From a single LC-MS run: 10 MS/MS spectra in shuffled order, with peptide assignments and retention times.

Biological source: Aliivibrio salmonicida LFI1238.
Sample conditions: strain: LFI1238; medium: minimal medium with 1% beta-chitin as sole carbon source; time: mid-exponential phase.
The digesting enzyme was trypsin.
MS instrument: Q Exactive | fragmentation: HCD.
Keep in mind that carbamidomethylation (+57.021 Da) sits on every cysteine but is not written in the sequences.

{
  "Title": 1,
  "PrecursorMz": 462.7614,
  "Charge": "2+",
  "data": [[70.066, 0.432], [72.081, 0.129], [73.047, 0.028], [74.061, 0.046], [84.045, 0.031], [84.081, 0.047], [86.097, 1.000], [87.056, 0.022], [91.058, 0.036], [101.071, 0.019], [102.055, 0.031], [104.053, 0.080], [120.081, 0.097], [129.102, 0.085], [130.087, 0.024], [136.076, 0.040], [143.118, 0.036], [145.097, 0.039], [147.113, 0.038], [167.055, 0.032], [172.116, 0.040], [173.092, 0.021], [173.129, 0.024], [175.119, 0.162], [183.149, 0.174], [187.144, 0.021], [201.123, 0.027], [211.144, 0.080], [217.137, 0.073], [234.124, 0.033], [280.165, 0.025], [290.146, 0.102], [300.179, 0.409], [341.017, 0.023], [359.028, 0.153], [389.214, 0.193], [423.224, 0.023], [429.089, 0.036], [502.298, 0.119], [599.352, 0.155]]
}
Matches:
- (-17.03)-QTLPLVDR	high, 99%
Annotated peaks: y1 (175.119), y2 (290.146), y3 (389.214), y4 (502.298), y5 (599.352), y5++ (300.179), b4 (423.224), a1 (84.045), int LP-CO (183.149), int LP (211.144), imm. P (70.066), imm. V (72.081), imm. T (74.061), imm. L/I (86.097), imm. Q (101.071)
Retention time: 42.2 min

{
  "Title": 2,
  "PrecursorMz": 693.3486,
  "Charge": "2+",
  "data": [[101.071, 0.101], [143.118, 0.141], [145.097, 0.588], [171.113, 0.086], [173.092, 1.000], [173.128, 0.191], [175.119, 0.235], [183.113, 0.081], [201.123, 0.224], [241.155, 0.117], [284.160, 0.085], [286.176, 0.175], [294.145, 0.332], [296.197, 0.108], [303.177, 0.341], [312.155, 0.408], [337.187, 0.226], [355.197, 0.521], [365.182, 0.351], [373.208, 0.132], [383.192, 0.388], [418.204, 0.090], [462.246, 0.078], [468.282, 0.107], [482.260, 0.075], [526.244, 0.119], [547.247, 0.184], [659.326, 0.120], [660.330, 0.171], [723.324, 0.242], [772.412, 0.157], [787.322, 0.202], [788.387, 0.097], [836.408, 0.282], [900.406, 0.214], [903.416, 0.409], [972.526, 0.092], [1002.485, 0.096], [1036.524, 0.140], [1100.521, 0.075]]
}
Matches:
- TALSILNM(+15.99)GFM(+15.99)R	high, 99%
Annotated peaks: y1 (175.119), y4 (526.244), y6 (787.322), y7 (900.406), y9 (1100.521), b2 (173.092), b3 (286.176), b4 (373.208), y4-CH4SO (462.246), y6-CH4SO (723.324), y7-CH4SO (836.408), y9-CH4SO (1036.524), b4-H2O (355.197), b5-H2O (468.282), a2 (145.097)
Retention time: 38.0 min

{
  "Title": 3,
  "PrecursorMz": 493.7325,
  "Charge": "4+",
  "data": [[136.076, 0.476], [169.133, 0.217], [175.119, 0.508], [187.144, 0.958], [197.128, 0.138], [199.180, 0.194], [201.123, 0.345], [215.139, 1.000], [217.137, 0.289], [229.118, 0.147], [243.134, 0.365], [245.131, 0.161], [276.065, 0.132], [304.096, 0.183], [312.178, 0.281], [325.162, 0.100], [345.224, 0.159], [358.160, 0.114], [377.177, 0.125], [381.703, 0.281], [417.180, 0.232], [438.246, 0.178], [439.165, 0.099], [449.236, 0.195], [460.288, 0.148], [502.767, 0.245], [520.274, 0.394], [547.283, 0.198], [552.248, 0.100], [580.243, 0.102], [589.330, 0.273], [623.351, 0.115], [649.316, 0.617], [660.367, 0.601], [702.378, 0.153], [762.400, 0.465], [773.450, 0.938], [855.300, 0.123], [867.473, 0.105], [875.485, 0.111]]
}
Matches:
- IMGDYCDIEIIEAHHR	high, 99%
Annotated peaks: y1 (175.119), y2 (312.178), y3 (449.236), y4 (520.274), y5 (649.316), y5++ (325.162), y6 (762.400), y6++ (381.703), y7 (875.485), y7++ (438.246), y8++ (502.767), b2 (245.131), b4 (417.180), b5 (580.243), b7 (855.300), a2 (217.137), a5 (552.248), int DI-CO (201.123), int IE-CO (215.139), int DI (229.118), int IE (243.134), int CD (276.065), int MGD (304.096), int DIE (358.160), imm. Y (136.076)
Retention time: 28.9 min

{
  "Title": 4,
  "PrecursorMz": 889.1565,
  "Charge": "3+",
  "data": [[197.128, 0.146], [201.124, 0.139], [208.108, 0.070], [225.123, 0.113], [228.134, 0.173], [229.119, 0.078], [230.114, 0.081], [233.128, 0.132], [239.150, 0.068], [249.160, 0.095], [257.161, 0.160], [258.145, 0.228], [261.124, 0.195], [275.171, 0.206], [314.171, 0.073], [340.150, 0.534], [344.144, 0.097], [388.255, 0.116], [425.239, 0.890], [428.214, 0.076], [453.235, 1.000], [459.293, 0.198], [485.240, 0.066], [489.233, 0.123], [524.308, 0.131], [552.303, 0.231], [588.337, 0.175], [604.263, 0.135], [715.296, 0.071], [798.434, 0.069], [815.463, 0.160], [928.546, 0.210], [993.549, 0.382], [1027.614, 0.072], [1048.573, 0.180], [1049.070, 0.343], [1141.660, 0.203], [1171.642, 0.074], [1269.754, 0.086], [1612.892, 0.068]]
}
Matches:
- (-17.03)-QIDLVQPYIDDLKNVINIEAIQK	high, 99%
Annotated peaks: y2 (275.171), y3 (388.255), y4 (459.293), y5 (588.337), y7 (815.463), y8 (928.546), y9 (1027.614), y10 (1141.660), y11 (1269.754), y14 (1612.892), y17++ (993.549), b2 (225.123), b3 (340.150), b4 (453.235), b5 (552.303), y2-H2O (257.161), y2-NH3 (258.145), y7-NH3 (798.434), y18-H2O++ (1048.573), y18-NH3++ (1049.070), a2 (197.128), a4 (425.239), a5 (524.308), int ID-CO (201.124), int VQ (228.134), int ID (229.119), int PY-CO (233.128), int PY (261.124), int IEA (314.171), int IDD (344.144), int NIEA (428.214), int PYID (489.233), int PYIDD (604.263)
Retention time: 76.8 min

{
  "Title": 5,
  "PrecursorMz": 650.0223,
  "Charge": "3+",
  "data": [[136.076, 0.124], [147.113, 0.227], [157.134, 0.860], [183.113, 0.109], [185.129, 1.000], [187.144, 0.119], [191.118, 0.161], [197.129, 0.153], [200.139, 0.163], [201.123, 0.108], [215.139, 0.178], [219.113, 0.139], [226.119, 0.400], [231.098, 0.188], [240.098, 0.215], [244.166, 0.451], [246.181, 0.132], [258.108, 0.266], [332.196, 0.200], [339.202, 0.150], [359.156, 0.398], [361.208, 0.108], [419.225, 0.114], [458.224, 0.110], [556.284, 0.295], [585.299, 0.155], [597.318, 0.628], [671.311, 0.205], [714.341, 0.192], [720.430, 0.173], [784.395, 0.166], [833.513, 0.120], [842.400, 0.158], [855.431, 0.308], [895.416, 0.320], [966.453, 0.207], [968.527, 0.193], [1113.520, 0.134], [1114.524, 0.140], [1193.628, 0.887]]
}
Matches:
- LALTEQVPQLAIDHSNAK	high, 99%
Annotated peaks: y1 (147.113), y3 (332.196), y4 (419.225), y5 (556.284), y6 (671.311), y7 (784.395), y8 (855.431), y11 (1193.628), y11++ (597.318), b2 (185.129), y2-H2O (200.139), y2-NH3 (201.123), a2 (157.134), int LT-CO (187.144), int VP (197.129), int LT (215.139), int PQ (226.119), int TE (231.098), int EQ-H2O (240.098), int EQ (258.108), int PQL (339.202), int TEQ (359.156), int TEQV (458.224)
Further peaks fit a co-eluting peptide: IREGEEQEM(+15.99)LSYLLPK [z=3] - y2 (244.166), b5 (585.299), b6 (714.341), y6 (720.430), y7 (833.513), b7 (842.400)
Retention time: 32.7 min

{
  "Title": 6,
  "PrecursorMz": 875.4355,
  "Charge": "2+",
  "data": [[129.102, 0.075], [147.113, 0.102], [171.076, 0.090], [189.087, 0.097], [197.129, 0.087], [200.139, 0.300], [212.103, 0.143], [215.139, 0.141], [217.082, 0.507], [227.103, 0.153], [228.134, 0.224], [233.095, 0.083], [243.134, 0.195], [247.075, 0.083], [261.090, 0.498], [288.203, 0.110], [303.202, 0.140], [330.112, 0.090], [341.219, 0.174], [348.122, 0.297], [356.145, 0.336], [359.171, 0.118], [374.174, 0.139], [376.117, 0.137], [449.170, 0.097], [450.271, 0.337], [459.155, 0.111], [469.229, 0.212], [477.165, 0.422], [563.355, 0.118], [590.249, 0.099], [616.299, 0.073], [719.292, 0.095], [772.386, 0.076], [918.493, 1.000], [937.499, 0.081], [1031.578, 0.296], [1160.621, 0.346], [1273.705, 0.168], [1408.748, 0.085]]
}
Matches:
- TDMEIELPEEIFGVK	high, 99%
Annotated peaks: y1 (147.113), y3 (303.202), y4 (450.271), y5 (563.355), y8 (918.493), y9 (1031.578), y10 (1160.621), y11 (1273.705), b2 (217.082), b3 (348.122), b4 (477.165), b5 (590.249), b6 (719.292), y1-H2O (129.102), b3-H2O (330.112), b4-H2O (459.155), a2 (189.087), a4 (449.170), int EI-CO (215.139), int PE (227.103), int ME-CO (233.095), int EI (243.134), int DM (247.075), int ME (261.090), int PEE (356.145), int MEI (374.174), int DME (376.117), int ELPE (469.229), int PEEIF (616.299)
Retention time: 58.9 min

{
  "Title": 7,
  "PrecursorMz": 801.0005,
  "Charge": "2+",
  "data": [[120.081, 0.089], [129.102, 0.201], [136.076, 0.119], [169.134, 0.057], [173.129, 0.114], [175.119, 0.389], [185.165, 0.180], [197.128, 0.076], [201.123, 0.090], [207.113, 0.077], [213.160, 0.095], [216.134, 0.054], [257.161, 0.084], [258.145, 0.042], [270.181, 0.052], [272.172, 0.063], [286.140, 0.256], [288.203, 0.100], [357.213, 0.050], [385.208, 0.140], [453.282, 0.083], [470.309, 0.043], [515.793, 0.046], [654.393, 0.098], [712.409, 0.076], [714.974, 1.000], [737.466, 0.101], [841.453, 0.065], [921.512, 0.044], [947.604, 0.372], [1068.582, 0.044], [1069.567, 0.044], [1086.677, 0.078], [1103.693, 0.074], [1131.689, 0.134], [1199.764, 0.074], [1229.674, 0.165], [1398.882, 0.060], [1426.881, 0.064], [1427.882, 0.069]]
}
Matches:
- GDLVIRPLPGLPVVR	high, 99%
Annotated peaks: y1 (175.119), y4 (470.309), y7 (737.466), y9 (947.604), y13++ (714.974), b3 (286.140), b4 (385.208), b6 (654.393), b11 (1131.689), b14 (1426.881), y2-NH3 (257.161), y4-NH3 (453.282), y10-NH3 (1086.677), y11-NH3 (1199.764), a3 (258.145), a4 (357.213), a11 (1103.693), a14 (1398.882), int PV-CO (169.134), int LV-CO (185.165), int PV (197.128), int LV (213.160), b14 M+1 (1427.882)
Retention time: 41.7 min

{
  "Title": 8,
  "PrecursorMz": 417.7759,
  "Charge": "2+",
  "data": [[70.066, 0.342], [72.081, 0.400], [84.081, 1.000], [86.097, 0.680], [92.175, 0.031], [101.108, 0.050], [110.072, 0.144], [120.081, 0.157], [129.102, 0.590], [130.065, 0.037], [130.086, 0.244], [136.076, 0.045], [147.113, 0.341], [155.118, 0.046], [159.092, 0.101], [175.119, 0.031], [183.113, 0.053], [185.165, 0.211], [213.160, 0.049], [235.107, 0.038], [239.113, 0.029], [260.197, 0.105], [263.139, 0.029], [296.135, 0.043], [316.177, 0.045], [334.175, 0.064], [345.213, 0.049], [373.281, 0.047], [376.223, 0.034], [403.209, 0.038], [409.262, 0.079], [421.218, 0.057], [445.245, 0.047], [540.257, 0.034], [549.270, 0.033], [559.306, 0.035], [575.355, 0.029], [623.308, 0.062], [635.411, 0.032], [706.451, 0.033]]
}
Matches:
- KAYVILK	high, 99%
Annotated peaks: y1 (147.113), y2 (260.197), y3 (373.281), y5 (635.411), y6 (706.451), b5 (575.355), y1-H2O (129.102), y1-NH3 (130.086), y6-NH3++ (345.213), b2-NH3 (183.113), b4-NH3 (445.245), a1 (101.108), prec-NH3++ (409.262), int VI-CO (185.165), int VI (213.160), int AY (235.107), int YV (263.139), int AYV (334.175), int YVI (376.223), imm. V (72.081), imm. K-NH3 (84.081), imm. L/I (86.097), imm. Y (136.076)
Retention time: 15.8 min

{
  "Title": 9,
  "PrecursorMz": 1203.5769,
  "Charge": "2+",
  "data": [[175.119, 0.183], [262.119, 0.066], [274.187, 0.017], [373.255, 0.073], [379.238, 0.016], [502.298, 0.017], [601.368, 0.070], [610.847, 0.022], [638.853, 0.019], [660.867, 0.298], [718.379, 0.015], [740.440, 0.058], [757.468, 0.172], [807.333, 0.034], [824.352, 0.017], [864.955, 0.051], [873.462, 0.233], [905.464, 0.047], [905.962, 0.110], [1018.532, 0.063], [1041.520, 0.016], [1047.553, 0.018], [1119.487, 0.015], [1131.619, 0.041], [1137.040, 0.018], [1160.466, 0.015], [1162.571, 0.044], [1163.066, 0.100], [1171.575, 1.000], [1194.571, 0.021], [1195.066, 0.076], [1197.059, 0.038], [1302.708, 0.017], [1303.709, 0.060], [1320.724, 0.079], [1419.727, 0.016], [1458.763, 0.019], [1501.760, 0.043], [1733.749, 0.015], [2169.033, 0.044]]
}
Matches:
- FNYGDNLM(+15.99)DTAIYDRVEVVR	high, 99%
Annotated peaks: y1 (175.119), y2 (274.187), y3 (373.255), y4 (502.298), y5 (601.368), y6 (757.468), y11 (1320.724), y11++ (660.867), y12++ (718.379), y15++ (905.464), b2 (262.119), b7 (824.352), y6-NH3 (740.440), y8-NH3 (1018.532), y9-NH3 (1131.619), y11-H2O (1302.708), y11-NH3 (1303.709), y15-CH4SO++ (873.462), b7-NH3 (807.333), prec-CH4SO++ (1171.575), prec-H2O++ (1194.571), prec-NH3++ (1195.066)
Retention time: 38.5 min

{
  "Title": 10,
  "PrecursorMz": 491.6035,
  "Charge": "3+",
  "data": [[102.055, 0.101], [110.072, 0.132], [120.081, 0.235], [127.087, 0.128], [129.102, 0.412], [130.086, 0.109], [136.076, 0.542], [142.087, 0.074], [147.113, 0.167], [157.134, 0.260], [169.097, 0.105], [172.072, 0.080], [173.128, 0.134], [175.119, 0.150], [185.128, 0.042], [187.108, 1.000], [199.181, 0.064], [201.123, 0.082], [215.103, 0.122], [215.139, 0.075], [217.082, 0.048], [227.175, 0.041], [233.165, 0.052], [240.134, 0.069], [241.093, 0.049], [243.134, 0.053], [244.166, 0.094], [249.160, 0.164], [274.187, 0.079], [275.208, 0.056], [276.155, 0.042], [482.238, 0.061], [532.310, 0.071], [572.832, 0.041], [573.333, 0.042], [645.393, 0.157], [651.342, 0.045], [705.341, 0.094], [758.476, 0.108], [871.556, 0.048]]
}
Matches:
- DVNGSELIIEQKK	high, 99%
Annotated peaks: y1 (147.113), y2 (275.208), y4 (532.310), y5 (645.393), y6 (758.476), y7 (871.556), y10++ (572.832), b2 (215.103), y1-H2O (129.102), y1-NH3 (130.086), a2 (187.108), imm. E (102.055), y10++ M+1 (573.333)
Retention time: 21.1 min